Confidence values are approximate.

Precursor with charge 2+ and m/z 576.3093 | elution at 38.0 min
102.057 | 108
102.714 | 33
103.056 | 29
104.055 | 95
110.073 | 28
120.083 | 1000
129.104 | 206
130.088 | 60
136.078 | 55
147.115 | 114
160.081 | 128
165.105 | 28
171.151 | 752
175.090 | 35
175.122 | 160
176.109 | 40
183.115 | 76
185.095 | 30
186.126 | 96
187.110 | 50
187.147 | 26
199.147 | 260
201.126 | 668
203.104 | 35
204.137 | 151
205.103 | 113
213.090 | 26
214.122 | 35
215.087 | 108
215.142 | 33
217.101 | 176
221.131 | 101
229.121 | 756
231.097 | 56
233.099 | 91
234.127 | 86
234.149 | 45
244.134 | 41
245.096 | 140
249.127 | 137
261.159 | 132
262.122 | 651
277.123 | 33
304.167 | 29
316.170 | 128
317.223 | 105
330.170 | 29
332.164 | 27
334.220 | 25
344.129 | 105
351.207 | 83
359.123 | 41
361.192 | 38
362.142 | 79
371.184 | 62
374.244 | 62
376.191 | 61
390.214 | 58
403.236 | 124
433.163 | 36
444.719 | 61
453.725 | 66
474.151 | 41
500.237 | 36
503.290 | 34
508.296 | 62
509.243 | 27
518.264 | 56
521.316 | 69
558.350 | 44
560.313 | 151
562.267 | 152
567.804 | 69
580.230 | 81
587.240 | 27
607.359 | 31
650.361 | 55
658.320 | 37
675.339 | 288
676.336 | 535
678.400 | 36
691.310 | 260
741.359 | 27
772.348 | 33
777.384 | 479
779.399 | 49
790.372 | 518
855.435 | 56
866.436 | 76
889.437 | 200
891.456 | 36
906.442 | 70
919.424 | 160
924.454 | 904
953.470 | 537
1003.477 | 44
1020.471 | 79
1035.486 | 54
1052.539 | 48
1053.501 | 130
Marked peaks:
y1 +K	147.115
y2 +N	261.159
y3 +I	374.244
y4 +F	521.316
y5 +E	650.361
y6 +E	779.399
y7 +S	866.436
y8 +S	953.470
y9 +V	1052.539
b2 +VV	199.147
b8	891.456
y1-18	129.104
y1-17	130.088
y2-17	244.134
y9-17(2+)	518.264
a2	171.151
int. SSEE	433.163
imm. E	102.057
imm. F	120.083
Proposed sequence: VVSSEEFINK (confidence 0.99)
Modified residues: none
Formula: C51H82N12O18
Calculated mass: 1150.5870 Da
Precursor error: +14.8 ppm
Intensity explained: 27%
Bond coverage: 9 of 9
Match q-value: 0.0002
Source protein: ATP-binding cassette domain-containing protein (RAK27_16355, A0AAW9K370)
Position in protein: 216-225
Observed mass: 1150.604 Da
Looks chimeric with: VEFTTGDVER [z=2] - y1 175.122, b2 229.121, y2 304.167, b3 376.191, y3 403.236, y6 676.336, y7 777.384, y8 924.454, y9 1053.501

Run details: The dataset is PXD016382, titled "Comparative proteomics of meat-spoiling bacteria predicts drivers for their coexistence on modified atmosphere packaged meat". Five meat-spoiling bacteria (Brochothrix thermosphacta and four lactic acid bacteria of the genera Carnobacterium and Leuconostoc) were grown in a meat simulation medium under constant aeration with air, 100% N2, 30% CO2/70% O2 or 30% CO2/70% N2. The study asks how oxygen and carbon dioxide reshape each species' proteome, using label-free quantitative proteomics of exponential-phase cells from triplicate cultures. Conditions of this sample: material: bacterial cells; medium: meat simulation medium; time: exponential growth phase. Proteolytic enzyme: trypsin. Instrument used: Q Exactive HF-X. Fragmentation used: HCD.